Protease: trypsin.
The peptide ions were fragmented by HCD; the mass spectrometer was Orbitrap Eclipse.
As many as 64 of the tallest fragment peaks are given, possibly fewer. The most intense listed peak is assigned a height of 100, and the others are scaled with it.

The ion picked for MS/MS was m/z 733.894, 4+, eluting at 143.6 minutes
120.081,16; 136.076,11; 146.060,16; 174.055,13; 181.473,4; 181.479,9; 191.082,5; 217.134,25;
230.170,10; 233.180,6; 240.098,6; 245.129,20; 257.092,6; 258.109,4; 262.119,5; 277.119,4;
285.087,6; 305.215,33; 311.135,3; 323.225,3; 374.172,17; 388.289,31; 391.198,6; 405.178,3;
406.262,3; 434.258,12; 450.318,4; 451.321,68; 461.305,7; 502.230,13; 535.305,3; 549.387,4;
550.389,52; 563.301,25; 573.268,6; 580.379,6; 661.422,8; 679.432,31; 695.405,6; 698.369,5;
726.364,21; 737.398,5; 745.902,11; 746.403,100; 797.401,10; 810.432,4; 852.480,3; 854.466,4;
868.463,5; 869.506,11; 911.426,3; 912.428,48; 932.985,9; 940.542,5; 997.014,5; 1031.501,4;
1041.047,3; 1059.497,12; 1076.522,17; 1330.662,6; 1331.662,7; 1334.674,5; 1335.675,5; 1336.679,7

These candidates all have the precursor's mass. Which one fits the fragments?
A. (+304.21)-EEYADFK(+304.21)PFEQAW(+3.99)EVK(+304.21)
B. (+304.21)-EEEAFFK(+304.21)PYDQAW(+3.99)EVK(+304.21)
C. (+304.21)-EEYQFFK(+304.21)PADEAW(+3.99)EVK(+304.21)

Answer: A
b and y ions that find a matching peak: 15 for A, 9 for B and 10 for C.

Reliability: fairly confident
What each peak is:
451.321: y1 +K(+304.21)
550.389: y2 +V
679.432: y3 +E
869.506: y4 +W(+3.99)
940.542: y5 +A
434.258: b1 +(+304.21)-E
563.301: b2 +E
726.364: b3 +Y
797.401: b4 +A
912.428: b5 +D
1059.497: b6 +F
746.403: b7^2 +K(+304.21)
868.463: b9^2 +PF
932.985: b10^2 +E
997.014: b11^2 +Q
661.422: y3-H2O
852.480: y4-NH3
737.398: b7-H2O^2
406.262: a1
535.305: a2
698.369: a3
1031.501: a6
217.134: internal PF-CO
240.098: internal EQ-H2O
245.129: internal PF
258.109: internal EQ
262.119: internal AW(+3.99)
277.119: internal FE
374.172: internal PFE
405.178: internal FEQ
502.230: internal PFEQ
573.268: internal PFEQA
580.379: internal FK(+304.21)
695.405: internal DFK(+304.21)
120.081: imm(F)
136.076: imm(Y)
305.215: intact tag